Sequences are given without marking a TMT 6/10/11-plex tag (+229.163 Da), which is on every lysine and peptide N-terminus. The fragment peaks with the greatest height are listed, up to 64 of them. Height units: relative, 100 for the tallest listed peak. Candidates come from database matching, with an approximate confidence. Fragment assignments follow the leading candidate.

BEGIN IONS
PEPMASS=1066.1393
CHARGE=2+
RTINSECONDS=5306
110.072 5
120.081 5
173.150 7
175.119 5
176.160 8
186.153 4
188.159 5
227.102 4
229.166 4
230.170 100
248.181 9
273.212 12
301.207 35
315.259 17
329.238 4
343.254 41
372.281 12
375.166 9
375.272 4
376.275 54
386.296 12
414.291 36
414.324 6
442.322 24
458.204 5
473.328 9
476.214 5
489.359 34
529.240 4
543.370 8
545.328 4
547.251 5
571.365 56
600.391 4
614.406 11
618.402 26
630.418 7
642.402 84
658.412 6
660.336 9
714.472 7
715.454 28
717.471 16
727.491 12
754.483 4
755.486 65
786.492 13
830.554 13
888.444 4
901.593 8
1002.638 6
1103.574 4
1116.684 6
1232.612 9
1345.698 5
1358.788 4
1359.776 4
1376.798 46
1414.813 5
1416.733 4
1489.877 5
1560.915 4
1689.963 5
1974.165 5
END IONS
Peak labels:
230.17: tag ion
315.26: a1
343.25: b1
375.17: internal PYN
376.28: y1
414.32: a2
442.32: b2
476.21: internal PYNT
489.36: y2
543.37: a3
547.25: internal PYNTA
571.37: b3
600.39: y3-H2O
614.41: a4
618.40: y3
642.40: b4
660.34: internal PYNTAL
717.47: y4
727.49: a5
755.49: b5
830.55: y5
901.59: y6
1002.64: y7
1116.68: y8
1358.79: y10-H2O
1359.78: y10-NH3
1376.80: y10
1414.81: b11
1489.88: y11
1560.92: y12
1689.96: y13
Sequence: LVEALPYNTALVELK
Reliability: very strong
Next best: none close
Modifications: only the fixed ones
Chemical formula: C94[13C]8H169N19[15N]2O27
Precursor mass error: -3.1 ppm
Intensity explained: 70%
Cleavages seen: 13 of 14
From protein: Tropomodulin 1 (TMOD1, A0A9L0T5M2)
Protein positions: 290-304
Protein's organism: Equus caballus
Order taken from the database: P6-Y7

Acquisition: organism=Equus caballus. Sample conditions: strain: Warmblood; material: gluteus medius muscle; mixed groups: myofibrillar myopathy and control horses in one TMT10 set; extract: RIPA buffer protein extract, tryptic peptides. Digestion: trypsin. Measurements were performed with Q Exactive HF as the instrument.